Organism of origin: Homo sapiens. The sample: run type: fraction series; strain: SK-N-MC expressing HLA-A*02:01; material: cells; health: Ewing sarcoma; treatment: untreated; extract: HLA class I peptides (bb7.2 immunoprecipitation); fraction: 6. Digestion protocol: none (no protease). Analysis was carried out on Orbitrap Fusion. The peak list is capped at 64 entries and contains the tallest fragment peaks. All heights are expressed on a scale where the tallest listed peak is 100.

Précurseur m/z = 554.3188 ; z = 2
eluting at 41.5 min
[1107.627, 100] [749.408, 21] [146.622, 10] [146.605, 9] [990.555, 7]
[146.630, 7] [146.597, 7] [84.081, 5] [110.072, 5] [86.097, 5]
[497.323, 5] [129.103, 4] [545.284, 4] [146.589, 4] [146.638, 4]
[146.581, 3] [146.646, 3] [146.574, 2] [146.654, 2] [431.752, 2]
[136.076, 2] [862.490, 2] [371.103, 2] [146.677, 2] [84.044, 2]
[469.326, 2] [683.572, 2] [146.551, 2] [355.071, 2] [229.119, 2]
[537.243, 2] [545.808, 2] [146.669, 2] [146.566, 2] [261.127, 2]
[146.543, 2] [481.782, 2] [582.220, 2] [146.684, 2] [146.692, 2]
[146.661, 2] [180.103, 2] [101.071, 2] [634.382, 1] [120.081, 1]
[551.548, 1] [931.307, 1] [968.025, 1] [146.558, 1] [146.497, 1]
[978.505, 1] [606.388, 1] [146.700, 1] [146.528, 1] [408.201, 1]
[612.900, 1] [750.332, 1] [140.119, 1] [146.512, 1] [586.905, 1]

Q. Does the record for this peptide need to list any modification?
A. No modifications to list.

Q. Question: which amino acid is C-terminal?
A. V = valine.

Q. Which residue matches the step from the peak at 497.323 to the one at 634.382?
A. Observed 137.059, residue mass 137.059, matched to histidine (H).

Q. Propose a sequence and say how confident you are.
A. RLVQHDLQV, probable

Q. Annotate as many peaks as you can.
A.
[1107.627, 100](p) [749.408, 21](b6) [146.622, 10](n/a) [146.605, 9](n/a) [990.555, 7](b8)
[146.630, 7](n/a) [146.597, 7](n/a) [84.081, 5](n/a) [110.072, 5](imm(H)) [86.097, 5](imm(L/I))
[497.323, 5](b4) [129.103, 4](n/a) [545.284, 4](n/a) [146.589, 4](n/a) [146.638, 4](n/a)
[146.581, 3](n/a) [146.646, 3](n/a) [146.574, 2](n/a) [146.654, 2](n/a) [431.752, 2](b7++)
[136.076, 2](n/a) [862.490, 2](b7) [371.103, 2](n/a) [146.677, 2](n/a) [84.044, 2](imm(Q-NH3))
[469.326, 2](a4) [683.572, 2](n/a) [146.551, 2](n/a) [355.071, 2](n/a) [229.119, 2](y2-NH3)
[537.243, 2](n/a) [545.808, 2](p-NH3++) [146.669, 2](n/a) [146.566, 2](n/a) [261.127, 2](n/a)
[146.543, 2](n/a) [481.782, 2](n/a) [582.220, 2](n/a) [146.684, 2](n/a) [146.692, 2](n/a)
[146.661, 2](n/a) [180.103, 2](n/a) [101.071, 2](imm(Q)) [634.382, 1](b5) [120.081, 1](n/a)
[551.548, 1](n/a) [931.307, 1](n/a) [968.025, 1](n/a) [146.558, 1](n/a) [146.497, 1](n/a)
[978.505, 1](n/a) [606.388, 1](a5) [146.700, 1](n/a) [146.528, 1](n/a) [408.201, 1](n/a)
[612.900, 1](n/a) [750.332, 1](n/a) [140.119, 1](n/a) [146.512, 1](n/a) [586.905, 1](n/a)

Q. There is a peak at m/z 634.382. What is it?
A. m/z 634.382 is labelled b5, which refers to the first 5 residues (RLVQH), charge 1+.

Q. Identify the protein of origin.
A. Coiled-coil domain-containing protein 50 (CCDC50, Q8IVM0), residues 50 to 58.